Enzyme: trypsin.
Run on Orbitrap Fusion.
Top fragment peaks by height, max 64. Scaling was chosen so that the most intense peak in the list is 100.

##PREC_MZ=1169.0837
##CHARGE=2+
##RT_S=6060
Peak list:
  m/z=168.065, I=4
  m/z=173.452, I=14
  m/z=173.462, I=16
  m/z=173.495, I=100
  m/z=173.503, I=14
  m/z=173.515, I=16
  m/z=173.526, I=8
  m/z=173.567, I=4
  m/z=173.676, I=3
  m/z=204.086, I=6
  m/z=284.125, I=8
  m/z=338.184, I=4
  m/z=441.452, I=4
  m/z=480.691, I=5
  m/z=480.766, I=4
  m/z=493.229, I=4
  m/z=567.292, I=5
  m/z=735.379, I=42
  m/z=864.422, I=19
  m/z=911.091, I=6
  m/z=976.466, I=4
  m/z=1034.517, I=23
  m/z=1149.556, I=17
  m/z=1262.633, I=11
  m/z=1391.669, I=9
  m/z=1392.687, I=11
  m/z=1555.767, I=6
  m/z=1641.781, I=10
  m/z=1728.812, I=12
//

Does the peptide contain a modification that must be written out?
No, none to report.

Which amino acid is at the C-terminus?
Arginine (R).

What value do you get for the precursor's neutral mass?
The expression (m/z − 1.00728) × 2 evaluates to 2336.153 Da.

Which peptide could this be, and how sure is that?
1) VLGPELSSYELDGLEPATQYR (high)

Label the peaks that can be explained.
- y6, 735.379
- y9, 1034.517
- y7, 864.422
- y10, 1149.556
- y15, 1728.812
- y11, 1262.633
- y14, 1641.781
- y12, 1391.669
- internal-GPE, 284.125
- y4, 567.292
- y2, 338.184
- internal-SYEL, 493.229